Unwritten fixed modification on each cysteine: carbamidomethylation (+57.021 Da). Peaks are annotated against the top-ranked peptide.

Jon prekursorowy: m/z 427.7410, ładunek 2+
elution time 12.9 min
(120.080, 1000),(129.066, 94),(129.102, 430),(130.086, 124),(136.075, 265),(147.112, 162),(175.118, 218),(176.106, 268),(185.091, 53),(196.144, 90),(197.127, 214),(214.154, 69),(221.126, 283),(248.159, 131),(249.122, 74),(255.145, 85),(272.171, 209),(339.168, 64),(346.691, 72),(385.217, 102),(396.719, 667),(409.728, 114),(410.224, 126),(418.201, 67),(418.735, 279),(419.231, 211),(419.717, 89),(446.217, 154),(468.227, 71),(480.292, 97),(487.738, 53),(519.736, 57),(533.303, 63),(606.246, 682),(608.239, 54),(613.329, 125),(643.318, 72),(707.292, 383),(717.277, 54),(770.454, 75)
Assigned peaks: 147.112 y1+, 248.159 y2+, 385.217 y3+, 613.329 y5+, 129.102 y1-H2O+, 130.086 y1-NH3+, 480.292 y4-H2O+, 339.168 b3-H2O+, 214.154 a2+, 418.735 precursor-H2O++, 419.231 precursor-NH3++
Proposed peptide: QLDIHTK, probability 0.98
Modified residues: none; Elemental formula: C37H63N11O12; Calculated mass: 853.4658 Da; Precursor error: +2.0 ppm; Explained intensity: 24%; Bonds covered: 4 of 6; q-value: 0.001; Species: Caenorhabditis elegans

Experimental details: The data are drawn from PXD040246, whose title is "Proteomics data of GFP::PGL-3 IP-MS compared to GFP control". The sample was obtained from Caenorhabditis elegans. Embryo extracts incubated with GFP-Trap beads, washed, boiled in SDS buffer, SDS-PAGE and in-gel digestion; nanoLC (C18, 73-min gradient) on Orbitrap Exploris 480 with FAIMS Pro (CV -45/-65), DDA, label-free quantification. Sample details: material: embryos; treatment: heat stress (26 °C); extract: GFP-Trap immunoprecipitation. The digestion used trypsin. Acquisition details: instrument Orbitrap Exploris 480, fragmentation HCD.